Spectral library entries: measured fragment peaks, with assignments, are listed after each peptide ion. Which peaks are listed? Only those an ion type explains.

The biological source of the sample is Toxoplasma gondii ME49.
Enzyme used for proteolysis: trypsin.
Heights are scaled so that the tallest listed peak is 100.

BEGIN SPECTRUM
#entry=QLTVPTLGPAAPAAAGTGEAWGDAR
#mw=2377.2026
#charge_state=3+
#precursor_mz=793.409
MZ	RA (%)	label
169.098	34.5	internal PA
175.119	13.3	y1
214.152	14.0	a2
226.120	12.9	internal GPA
240.134	45.1	internal PAA
246.156	48.3	y2
311.175	17.4	internal AAPA
312.192	9.7	internal PTL
325.187	24.6	b3-H2O
369.213	10.1	internal PTLG
418.205	23.5	y4
424.255	44.2	b4-H2O
442.261	22.1	b4
501.226	9.0	y10-H2O 2+
510.230	11.1	y10 2+
537.304	18.4	internal PTLGPA
604.292	27.2	y5
656.309	20.2	y14-H2O 2+
665.314	33.1	y14 2+
675.319	28.0	y6
735.446	15.4	b7-H2O
804.365	27.6	y7
810.480	39.0	b8
861.390	36.6	y8
962.435	16.3	y9
968.981	10.6	y21 2+
978.549	9.1	b10
1001.444	9.2	y10-H2O
1019.458	64.5	y10
1031.578	25.5	b11-H2O
1049.594	25.0	b11
1072.482	10.7	y11-H2O
1090.487	53.8	y11
1161.528	28.1	y12
1232.568	15.1	y13
1311.611	38.2	y14-H2O
1329.620	100.0	y14
1400.653	10.7	y15
END SPECTRUM
Conf.: 99%

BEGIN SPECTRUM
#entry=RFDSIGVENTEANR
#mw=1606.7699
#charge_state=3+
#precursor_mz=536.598
MZ	RA (%)	label
229.118	8.4	internal VE
289.165	5.0	y2
295.648	4.4	y5 2+
344.156	6.7	y6-NH3 2+
360.197	30.6	y3
488.225	6.3	b4-H2O
489.236	30.1	y4
506.237	15.0	b4
560.282	8.5	b10 2+
590.290	25.2	y5
619.325	15.9	b5
659.312	4.8	b6-NH3
676.341	100.0	b6
686.323	13.4	y6-H2O
687.305	10.7	y6-NH3
704.333	36.9	y6
747.416	25.5	a7
775.409	40.8	b7
815.364	14.1	y7-H2O
816.356	23.3	y7-NH3
833.375	25.0	y7
904.453	23.9	b8
971.459	4.7	y9-H2O
972.440	5.0	y9-NH3
1018.498	4.9	b9
END SPECTRUM
Conf.: 99%

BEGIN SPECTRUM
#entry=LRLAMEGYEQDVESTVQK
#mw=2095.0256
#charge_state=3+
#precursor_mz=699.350
MZ	RA (%)	label
193.097	12.3	internal GY-CO
221.092	6.8	internal GY
244.092	10.9	internal QD
253.166	6.2	b2-NH3
257.159	7.5	y2-H2O
275.168	26.8	y2
293.114	11.7	internal YE
374.240	16.1	y3
386.209	11.0	b7 2+
467.745	6.7	b8 2+
508.256	22.4	y9-H2O 2+
532.263	11.7	b9 2+
562.319	58.7	y5
573.267	9.3	y10-NH3 2+
585.354	30.5	b5
653.808	28.8	b11 2+
673.350	14.3	y6-H2O
691.362	91.2	y6
714.397	47.7	b6
771.418	96.3	b7
790.429	58.4	y7
905.458	84.1	y8
906.485	33.5	a8
934.482	100.0	b8
1016.490	30.5	y9-NH3
1033.517	44.7	y9
1063.524	57.4	b9
1144.548	11.7	y10-H2O
1162.560	16.7	y10
1191.584	10.9	b10
1306.611	30.1	b11
END SPECTRUM
Conf.: 99%

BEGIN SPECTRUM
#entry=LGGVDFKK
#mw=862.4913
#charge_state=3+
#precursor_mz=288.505
MZ	RA (%)	label
147.113	12.5	y1
157.098	4.2	internal GV
210.123	6.3	b3-H2O
211.641	22.0	y3 2+
214.119	10.6	internal GGV
215.102	5.3	internal VD
228.133	2.7	b3
258.181	4.5	y2-NH3
272.124	4.1	internal GVD
275.208	6.8	y2
318.689	13.2	y5 2+
329.146	6.2	internal GGVD
347.199	5.3	y6 2+
359.197	2.5	b7 2+
366.705	6.4	y7-H2O 2+
375.710	100.0	y7 2+
422.276	10.6	y3
442.230	8.1	b5
519.291	2.6	y4-H2O
537.303	33.2	y4
636.372	2.8	y5
693.394	4.0	y6
END SPECTRUM
Conf.: 99%